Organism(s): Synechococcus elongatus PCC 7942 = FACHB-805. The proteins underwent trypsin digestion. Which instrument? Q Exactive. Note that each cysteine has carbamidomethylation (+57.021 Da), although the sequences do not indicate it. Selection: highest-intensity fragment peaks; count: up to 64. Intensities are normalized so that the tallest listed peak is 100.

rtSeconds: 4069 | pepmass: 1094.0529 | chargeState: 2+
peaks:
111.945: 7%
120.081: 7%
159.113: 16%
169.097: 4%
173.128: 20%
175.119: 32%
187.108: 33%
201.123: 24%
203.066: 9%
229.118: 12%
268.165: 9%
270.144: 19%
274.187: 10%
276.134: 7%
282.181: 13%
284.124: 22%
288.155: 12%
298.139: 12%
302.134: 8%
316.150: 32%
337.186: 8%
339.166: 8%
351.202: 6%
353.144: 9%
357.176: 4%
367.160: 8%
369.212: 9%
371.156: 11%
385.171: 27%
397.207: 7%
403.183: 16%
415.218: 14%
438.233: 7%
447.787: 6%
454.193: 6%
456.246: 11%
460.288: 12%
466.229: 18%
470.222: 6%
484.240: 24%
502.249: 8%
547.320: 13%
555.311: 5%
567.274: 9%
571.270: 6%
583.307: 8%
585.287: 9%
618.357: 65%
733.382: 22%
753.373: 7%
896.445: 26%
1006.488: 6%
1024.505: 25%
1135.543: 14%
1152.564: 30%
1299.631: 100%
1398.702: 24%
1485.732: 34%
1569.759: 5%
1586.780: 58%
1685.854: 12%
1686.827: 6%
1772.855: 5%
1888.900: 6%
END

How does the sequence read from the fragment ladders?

Precursor: m/z 1094.0529; charge: 2+; neutral mass: 2186.091 Da.

y series read C-terminus first; origin at water plus a proton (19.018):
y1 175.119: +156.101 = R
y2 274.187: +99.068 = V
y4 460.288: +186.101 = a gap that could be S + V
y5 547.320: +87.032 = S
y6 618.357: +71.037 = A
y7 733.382: +115.025 = D
y8 896.445: +163.063 = Y
y9 1024.505: +128.060 = Q
y10 1152.564: +128.059 = Q
y11 1299.631: +147.067 = F
y12 1398.702: +99.071 = V
y13 1485.732: +87.030 = S
y14 1586.780: +101.048 = T
y15 1685.854: +99.074 = V
Intact peptide (MH+) less the final y ion: 501.24 = a gap, not read here

b ions: N-terminus first, starting mass one proton (1.007):
b2 187.108: +186.101 = a gap that could be S + V
b4 415.218: +228.110 = a gap that could be D + L/I, or E + V, or M + P
b5 502.249: +87.031 = S

What the steps support is [186.101][228.110]SVTSVFQQYDAS[186.101]VR; they leave the rest open.

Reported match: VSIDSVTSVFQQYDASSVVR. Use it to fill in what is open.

VS weighs 186.100, for the gap of 186.101.
ID weighs 228.111, for the gap of 228.110.
SV weighs 186.100, for the gap of 186.101.
Its calculated mass is 2186.086 Da, and the precursor gives 2186.091.

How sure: 98%
Peak annotations: 175.119 y1; 274.187 y2; 460.288 y4; 547.320 y5; 618.357 y6; 733.382 y7; 896.445 y8; 1024.505 y9; 1152.564 y10; 1299.631 y11; 1398.702 y12; 1485.732 y13; 1586.780 y14; 1685.854 y15; 187.108 b2; 415.218 b4; 502.249 b5; 1006.488 y9-H2O; 1135.543 y10-NH3; 169.097 b2-H2O; 282.181 b3-H2O; 397.207 b4-H2O; 484.240 b5-H2O; 583.307 b6-H2O; 159.113 a2; 173.128 SI-CO internal; 201.123 SI internal; 203.066 DS internal; 229.118 ID internal; 270.144 SVT-H2O internal; 276.134 FQ internal; 284.124 DSV-H2O internal; 288.155 SVT internal; 298.139 SID-H2O internal; 302.134 DSV internal; 316.150 SID internal; 403.183 SIDS internal; 120.081 immonium F